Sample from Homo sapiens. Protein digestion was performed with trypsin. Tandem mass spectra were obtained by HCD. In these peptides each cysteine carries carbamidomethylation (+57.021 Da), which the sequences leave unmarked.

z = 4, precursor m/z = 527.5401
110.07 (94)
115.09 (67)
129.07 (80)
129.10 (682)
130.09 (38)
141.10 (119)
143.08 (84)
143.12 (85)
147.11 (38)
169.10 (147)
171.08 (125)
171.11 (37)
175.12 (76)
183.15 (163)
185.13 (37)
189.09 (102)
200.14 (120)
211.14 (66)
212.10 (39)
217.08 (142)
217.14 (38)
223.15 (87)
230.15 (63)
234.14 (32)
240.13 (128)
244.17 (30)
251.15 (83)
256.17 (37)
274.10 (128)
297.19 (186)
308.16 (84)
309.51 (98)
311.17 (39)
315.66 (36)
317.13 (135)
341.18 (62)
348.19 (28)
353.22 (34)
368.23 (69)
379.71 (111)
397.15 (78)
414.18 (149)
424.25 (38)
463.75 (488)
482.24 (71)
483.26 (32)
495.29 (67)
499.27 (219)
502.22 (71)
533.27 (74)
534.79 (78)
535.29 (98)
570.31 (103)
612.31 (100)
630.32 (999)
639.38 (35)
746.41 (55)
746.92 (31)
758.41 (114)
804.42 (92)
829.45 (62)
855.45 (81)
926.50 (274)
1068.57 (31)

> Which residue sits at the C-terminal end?
It is lysine (K).

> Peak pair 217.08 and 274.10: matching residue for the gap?
Between the peaks lies a gap of 57.02, matching glycine (G), for which the residue mass is 57.02.

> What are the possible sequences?
1. TN(+0.98)GLTKPAALAAAPAKPGGAGGSK (0.99)

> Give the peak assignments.
- 115.09: AA-CO internal
- 129.07: GA internal
- 129.10: y_1-H2O
- 130.09: y_1-NH3
- 141.10: PA-CO internal
- 143.08: AA internal
- 143.12: GL-CO internal
- 147.11: y_1
- 169.10: PA internal
- 171.11: GL internal
- 185.13: AL internal
- 189.09: a_2
- 200.14: AK internal
- 212.10: PGG internal
- 217.08: b_2
- 230.15: TK internal
- 234.14: y_2
- 240.13: PAA internal
- 256.17: AAL internal
- 274.10: b_3
- 297.19: KPA internal
- 309.51: y_11+++
- 311.17: AAAP internal
- 315.66: y_8++
- 348.19: y_4
- 353.22: PAAL internal
- 368.23: KPAA internal
- 379.71: y_9++
- 424.25: PAALA internal
- 463.75: y_11++
- 495.29: PAALAA internal
- 499.27: y_12++
- 533.27: y_7
- 534.79: y_13++
- 535.29: y_13++ iso1
- 570.31: y_14++
- 612.31: y_8-H2O
- 630.32: y_8
- 746.41: y_18++
- 758.41: y_9
- 829.45: y_10
- 855.45: b_9
- 926.50: y_11
- 1068.57: y_13

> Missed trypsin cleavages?
No missed sites.